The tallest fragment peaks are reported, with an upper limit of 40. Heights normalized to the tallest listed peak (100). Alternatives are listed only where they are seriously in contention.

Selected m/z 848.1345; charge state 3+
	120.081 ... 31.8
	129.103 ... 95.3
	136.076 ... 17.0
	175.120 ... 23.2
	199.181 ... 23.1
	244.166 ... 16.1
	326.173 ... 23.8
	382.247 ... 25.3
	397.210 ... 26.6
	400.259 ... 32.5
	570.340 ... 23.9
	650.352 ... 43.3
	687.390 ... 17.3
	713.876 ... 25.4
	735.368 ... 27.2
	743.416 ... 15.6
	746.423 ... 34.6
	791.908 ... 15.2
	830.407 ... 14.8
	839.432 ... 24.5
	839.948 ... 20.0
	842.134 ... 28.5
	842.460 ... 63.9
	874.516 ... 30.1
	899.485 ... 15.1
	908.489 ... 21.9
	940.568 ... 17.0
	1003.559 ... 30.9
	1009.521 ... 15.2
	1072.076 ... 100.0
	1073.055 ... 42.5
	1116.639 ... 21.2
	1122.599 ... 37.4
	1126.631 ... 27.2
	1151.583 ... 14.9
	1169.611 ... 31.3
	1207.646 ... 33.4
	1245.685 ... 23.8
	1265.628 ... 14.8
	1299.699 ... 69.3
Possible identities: {"KGITPEDDSLLKEIEKNGVTVTR": "90%"}
PTMs: none
Monoisotopic mass: 2541.3650 Da
Error: +6.6 ppm
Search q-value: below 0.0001
Stretches of unproven order: G2-I3, P5-L11, N17-T22
Labelled peaks:
mz,ion
175.12,y1
382.25,b4-H2O
400.26,b4
687.39,y12(2+)
713.88,b13(2+)
746.42,y7
842.13,p-H2O(3+)
842.46,p-NH3(3+)
874.52,y8
1003.56,y9
1072.08,y19(2+)
1116.64,y10
1122.60,y20(2+)
1169.61,b11
1207.65,y22(2+)
1245.69,y11

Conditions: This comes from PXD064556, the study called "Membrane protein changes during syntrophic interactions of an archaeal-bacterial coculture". Organisms in this study: Nitratidesulfovibrio vulgaris str. Hildenborough and Methanococcus maripaludis S2. Experimental condition: material: whole cells; medium: CCMA medium, anaerobic, 37 °C; time: stationary phase. Cleaved with trypsin. Fragmentation: HCD; instrument: Orbitrap Exploris 480.